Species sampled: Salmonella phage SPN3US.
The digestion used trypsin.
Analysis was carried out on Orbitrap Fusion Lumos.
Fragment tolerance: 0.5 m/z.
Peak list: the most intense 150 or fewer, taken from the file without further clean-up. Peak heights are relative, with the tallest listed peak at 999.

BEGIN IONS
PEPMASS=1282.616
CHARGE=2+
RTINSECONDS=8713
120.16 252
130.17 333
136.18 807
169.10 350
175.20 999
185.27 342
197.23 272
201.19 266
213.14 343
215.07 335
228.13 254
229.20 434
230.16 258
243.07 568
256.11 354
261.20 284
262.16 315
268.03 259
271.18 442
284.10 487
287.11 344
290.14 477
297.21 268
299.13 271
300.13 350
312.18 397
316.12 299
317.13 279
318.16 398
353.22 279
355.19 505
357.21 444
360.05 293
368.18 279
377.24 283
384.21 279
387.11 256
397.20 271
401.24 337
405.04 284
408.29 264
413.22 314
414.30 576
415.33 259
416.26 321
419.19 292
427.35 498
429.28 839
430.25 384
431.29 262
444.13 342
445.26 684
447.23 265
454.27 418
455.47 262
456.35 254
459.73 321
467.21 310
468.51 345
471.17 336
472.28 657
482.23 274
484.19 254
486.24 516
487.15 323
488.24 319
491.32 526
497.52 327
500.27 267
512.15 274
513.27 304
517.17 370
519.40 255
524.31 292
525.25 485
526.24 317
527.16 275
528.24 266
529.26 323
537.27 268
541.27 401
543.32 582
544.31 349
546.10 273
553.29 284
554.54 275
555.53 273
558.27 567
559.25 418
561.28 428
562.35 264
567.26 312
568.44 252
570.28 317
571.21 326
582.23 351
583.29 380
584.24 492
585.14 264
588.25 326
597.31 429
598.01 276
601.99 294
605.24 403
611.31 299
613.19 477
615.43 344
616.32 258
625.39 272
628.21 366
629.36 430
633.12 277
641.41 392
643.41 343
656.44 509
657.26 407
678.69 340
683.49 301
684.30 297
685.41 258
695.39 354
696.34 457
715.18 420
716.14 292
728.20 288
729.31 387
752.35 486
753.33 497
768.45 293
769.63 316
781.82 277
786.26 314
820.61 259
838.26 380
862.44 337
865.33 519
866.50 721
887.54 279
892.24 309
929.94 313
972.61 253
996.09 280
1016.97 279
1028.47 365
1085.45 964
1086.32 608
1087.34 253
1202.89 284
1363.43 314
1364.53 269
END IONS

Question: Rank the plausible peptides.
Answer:
* AALTEGLEVM[+15.9949]GIYDGYLGLYEDR (near certain)

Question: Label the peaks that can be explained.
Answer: 136.18: imm(Y), 175.20: y1, 228.13: a3, 256.11: b3, 290.14: y2, 357.21: b4, 419.19: y3, 486.24: b5, 525.25: b6-18, 543.32: b6, 582.23: y4, 656.44: b7, 695.39: y5, 752.35: y6, 865.33: y7, 866.50: b9-18, 1028.47: y8, 1085.45: y9, 1086.32: y9 M+1, 1363.43: y11